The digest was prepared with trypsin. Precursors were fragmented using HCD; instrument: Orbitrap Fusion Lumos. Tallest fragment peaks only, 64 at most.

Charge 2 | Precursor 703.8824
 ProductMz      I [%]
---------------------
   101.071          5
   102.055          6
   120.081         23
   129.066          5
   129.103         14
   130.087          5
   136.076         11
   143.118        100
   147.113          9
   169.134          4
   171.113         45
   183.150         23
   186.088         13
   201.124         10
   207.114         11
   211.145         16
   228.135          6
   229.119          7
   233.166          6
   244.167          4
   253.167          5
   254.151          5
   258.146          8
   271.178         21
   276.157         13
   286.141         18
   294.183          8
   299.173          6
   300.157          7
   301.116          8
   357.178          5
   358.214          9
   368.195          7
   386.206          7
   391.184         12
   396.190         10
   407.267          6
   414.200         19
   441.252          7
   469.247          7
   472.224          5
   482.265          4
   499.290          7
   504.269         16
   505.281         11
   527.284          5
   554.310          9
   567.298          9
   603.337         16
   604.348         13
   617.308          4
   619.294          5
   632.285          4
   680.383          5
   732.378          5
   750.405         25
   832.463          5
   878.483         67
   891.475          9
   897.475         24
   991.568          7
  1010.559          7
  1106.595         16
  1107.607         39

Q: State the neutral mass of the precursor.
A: 1405.750 Da, where the mass equals 2 times (m/z − 1.00728).

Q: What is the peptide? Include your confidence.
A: AVEPLFFVIDEK, probability 0.99

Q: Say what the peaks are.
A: 147.113: y1 +K, 276.157: y2 +E, 391.184: y3 +D, 504.269: y4 +I, 603.337: y5 +V, 750.405: y6 +F, 897.475: y7 +F, 1010.559: y8 +L, 1107.607: y9 +P, 554.310: y9++, 171.113: b2 +AV, 300.157: b3 +E, 129.103: y1-H2O, 130.087: y1-NH3, 258.146: y2-H2O, 143.118: a2, 183.150: internal-PL-CO, 201.124: internal-VE-CO, 211.145: internal-PL, 229.119: internal-VE, 358.214: internal-PLF, 505.281: internal-PLFF, 604.348: internal-PLFFV, 102.055: imm(E), 120.081: imm(F)

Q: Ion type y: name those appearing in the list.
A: y1, y2, y3, y4, y5, y6, y7, y8 and y9.

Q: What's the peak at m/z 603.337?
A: Ion y5 is the peak at m/z 603.337: the last 5 residues (VIDEK), charge 1+.

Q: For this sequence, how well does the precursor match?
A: The calculated m/z is 703.8819, so the error is +0.7 ppm.

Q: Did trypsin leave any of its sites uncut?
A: Zero missed sites.